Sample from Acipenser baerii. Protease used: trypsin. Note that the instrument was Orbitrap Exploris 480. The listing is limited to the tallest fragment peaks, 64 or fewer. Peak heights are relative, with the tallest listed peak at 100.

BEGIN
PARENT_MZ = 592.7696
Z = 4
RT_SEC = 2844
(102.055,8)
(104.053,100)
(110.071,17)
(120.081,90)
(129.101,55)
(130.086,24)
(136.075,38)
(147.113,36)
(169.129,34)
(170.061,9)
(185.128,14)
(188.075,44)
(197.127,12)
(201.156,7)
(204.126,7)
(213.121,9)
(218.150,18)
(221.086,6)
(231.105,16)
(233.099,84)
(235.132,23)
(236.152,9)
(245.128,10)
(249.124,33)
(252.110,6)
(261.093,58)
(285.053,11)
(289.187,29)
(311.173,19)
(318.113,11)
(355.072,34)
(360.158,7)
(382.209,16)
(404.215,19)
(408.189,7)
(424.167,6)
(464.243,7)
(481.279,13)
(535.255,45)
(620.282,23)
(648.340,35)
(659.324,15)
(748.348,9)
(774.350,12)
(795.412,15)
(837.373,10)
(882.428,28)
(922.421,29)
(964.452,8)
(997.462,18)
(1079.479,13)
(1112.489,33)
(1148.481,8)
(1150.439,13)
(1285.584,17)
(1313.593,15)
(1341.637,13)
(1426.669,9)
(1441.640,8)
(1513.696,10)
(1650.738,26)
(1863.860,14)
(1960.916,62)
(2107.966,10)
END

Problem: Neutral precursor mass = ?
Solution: That works out to 2367.049 Da: (m/z − 1.00728) × 4.

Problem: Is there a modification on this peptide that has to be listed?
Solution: No modification to report.

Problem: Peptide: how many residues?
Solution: Peptide length = 21 residues.

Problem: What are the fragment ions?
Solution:
104.05  Imm-M
120.08  Imm-F
233.10  a2
1960.92  y18
261.09  b2
129.10  y1-H2O
535.26  y5
147.11  y1
648.34  y6
1112.49  y10
289.19  y3
882.43  y8
1650.74  y15
130.09  y1-NH3
620.28  b11-NH3(2+)
404.22  y4
311.17  int(PVN)
997.46  y9
218.15  y2
110.07  Imm-H
795.41  y7
1863.86  y17
1341.64  y12
197.13  int(PV)
318.11  int(MDA)
1513.70  y14
245.13  int(FP)
2107.97  y19
837.37  b7-H2O
748.35  y14-H2O(2+)
102.06  Imm-E
360.16  int(IMD)
252.11  int(NH)

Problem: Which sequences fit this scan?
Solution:
1) MEFPVNHGDTKDDSFIMDAAK: secure, 99%

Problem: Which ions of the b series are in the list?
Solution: b2.

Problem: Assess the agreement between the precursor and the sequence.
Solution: Theoretical m/z 592.7701; mass error -0.8 ppm.